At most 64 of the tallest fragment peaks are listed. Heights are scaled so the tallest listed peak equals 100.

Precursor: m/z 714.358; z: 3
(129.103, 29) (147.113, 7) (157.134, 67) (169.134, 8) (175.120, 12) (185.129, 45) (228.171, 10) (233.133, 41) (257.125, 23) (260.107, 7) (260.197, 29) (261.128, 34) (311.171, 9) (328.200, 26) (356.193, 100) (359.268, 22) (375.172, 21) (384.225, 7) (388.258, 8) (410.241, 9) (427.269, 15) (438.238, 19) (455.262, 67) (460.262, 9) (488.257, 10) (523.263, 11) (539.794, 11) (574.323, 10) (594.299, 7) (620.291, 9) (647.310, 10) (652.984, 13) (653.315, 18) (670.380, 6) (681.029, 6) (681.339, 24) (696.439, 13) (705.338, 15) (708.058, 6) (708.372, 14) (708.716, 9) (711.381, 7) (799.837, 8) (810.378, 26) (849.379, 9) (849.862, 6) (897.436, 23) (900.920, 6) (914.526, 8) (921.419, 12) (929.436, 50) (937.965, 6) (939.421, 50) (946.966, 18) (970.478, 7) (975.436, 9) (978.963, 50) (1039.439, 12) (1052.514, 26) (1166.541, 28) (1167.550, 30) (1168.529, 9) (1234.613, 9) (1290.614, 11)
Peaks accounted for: 147.11 y_1 +K; 260.20 y_2 +L; 388.26 y_4 +GA; 574.32 y_6 +AD; 711.38 y_7 +H; 356.19 y_7²⁺; 1234.61 y_12; 900.92 y_17²⁺; 929.44 y_18²⁺ +G; 978.96 y_19²⁺ +V; 652.98 y_19³⁺; 185.13 b_2 +AI; 129.10 y_1-H2O; 897.44 y_18-CH4SO²⁺; 946.97 y_19-CH4SO²⁺; 410.24 b_5-H2O; 157.13 a_2; 653.32 y_19³⁺+i
Likeliest peptide: AIVGSNM[+15.9949]FAHESGIHADGALK
Posterior probability: 90%
Mods: oxidation on M7
Chemical formula: C92H145N27O30S
Calculated monoisotopic mass: 2140.0371 Da
Bond coverage: 9 of 20
Neutral mass: 2140.052 Da
Order taken from the database: A1-I2, S5-A9, H10-I14, A16-D17, G18-A19

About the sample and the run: Organism(s): Desulfofundulus sp. TPOSR. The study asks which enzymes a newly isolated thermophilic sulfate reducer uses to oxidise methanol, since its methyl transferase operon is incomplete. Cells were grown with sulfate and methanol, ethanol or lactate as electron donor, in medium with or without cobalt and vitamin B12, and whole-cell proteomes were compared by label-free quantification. Cleavage enzyme: trypsin. Instrument: Orbitrap Exploris 480, HCD.